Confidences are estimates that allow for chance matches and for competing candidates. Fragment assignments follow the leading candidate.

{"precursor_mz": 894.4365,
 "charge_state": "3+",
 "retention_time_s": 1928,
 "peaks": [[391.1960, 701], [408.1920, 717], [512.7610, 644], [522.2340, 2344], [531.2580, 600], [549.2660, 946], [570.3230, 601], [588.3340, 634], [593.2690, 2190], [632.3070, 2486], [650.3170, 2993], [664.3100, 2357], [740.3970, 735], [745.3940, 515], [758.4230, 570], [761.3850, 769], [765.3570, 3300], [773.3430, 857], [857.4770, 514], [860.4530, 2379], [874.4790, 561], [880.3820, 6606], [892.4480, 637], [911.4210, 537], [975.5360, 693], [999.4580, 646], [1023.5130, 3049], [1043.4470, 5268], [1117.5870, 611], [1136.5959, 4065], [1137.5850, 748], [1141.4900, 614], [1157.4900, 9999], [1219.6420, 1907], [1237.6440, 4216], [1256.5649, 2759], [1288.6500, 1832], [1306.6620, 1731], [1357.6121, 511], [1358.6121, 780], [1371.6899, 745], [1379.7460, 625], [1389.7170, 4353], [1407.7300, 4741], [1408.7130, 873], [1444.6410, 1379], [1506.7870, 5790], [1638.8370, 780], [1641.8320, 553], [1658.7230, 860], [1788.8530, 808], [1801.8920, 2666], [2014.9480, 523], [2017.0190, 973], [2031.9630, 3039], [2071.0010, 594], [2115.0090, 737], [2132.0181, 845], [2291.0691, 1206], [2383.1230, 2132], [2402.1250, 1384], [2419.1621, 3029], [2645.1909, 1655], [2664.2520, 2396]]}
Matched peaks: 408.1920 = y3 | 522.2340 = y4 | 593.2690 = y5 | 664.3100 = y6 | 765.3570 = y7 | 880.3820 = y8 | 1043.4470 = y9 | 1157.4900 = y10 | 1256.5649 = y11 | 1357.6121 = y12 | 1444.6410 = y13 | 773.3430 = y14 2+ | 911.4210 = y16 2+ | 2031.9630 = y18 | 2291.0691 = y21 | 2419.1621 = y23 | 391.1960 = b4 | 549.2660 = b6 | 650.3170 = b7 | 860.4530 = b9 | 1023.5130 = b10 | 1136.5959 = b11 | 1237.6440 = b12 | 1638.8370 = b16 | 1801.8920 = b17 | 2014.9480 = y18-NH3 | 2115.0090 = y19-H2O | 2402.1250 = y23-NH3 | 531.2580 = b6-H2O | 632.3070 = b7-H2O | 1219.6420 = b12-H2O | 1306.6620 = b13-H2O | 1407.7300 = b14-H2O | 1506.7870 = b15-H2O | 2071.0010 = b20-H2O | 1358.6121 = y12 13C
Candidates: {"VYGAGTTPLYLTSTVNYDTAANTC[Carbamidomethyl]K": "confident, 99%"}
Modified residues: carbamidomethylation on C24 | Error: +6.9 ppm | Bond coverage: 18 of 24 | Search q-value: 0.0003

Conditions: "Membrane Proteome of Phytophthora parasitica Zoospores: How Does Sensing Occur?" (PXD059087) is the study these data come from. The sample was sourced from Phytophthora nicotianae. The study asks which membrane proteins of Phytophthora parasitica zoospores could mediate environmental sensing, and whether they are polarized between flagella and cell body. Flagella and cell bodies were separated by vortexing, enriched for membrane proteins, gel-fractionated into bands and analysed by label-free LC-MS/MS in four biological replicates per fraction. Sample conditions: material: zoospore cell body membrane fraction; time: zoospore stage; medium: V8 liquid medium, then 2% water agar for 7 days, zoospores released in water; extract: membrane-enriched (Mem-PER), SDS-PAGE gel band in-gel tryptic digest. Proteins were digested with trypsin. MS instrument: timsTOF Pro.